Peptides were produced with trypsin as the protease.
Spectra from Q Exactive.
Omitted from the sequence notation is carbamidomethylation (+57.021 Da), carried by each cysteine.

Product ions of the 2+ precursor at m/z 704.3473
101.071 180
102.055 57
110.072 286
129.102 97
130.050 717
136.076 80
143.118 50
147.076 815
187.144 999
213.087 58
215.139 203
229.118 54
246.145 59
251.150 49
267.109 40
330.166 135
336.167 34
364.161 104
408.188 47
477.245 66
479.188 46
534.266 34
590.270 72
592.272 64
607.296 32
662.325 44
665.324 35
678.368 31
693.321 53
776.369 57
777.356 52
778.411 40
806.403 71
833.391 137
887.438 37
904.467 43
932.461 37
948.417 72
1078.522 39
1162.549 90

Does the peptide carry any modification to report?
No, there is none to report.

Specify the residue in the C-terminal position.
Glutamine (Q).

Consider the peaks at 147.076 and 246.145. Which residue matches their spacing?
That is a gap of 99.069, so it matches valine (V) (residue mass 99.068).

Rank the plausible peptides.
TLDPEHLGQNGVQ
Match confidence: 0.99

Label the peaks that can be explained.
147.076: y1+ +Q
246.145: y2+ +V
1078.522: y10+
215.139: b2+ +TL
330.166: b3+ +D
693.321: b6+ +PEH
806.403: b7+ +L
1162.549: b11+
130.050: y1-NH3+
229.118: y2-NH3+
187.144: a2+
665.324: a6+
778.411: a7+
213.087: int(DP)
251.150: int(HL)
267.109: int(EH)
364.161: int(PEH)
477.245: int(PEHL)
479.188: int(DPEH)
534.266: int(PEHLG)
662.325: int(PEHLGQ)
101.071: immonium Q
102.055: immonium E
110.072: immonium H

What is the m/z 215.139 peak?
That's b2+ at m/z 215.139, in other words the first 2 residues (TL), charge 1+.

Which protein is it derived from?
Complement C3 (C3, A0A9L0RG95), residues 1019 to 1031.

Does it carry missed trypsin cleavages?
No, none.

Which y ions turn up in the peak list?
y1, y2 and y10.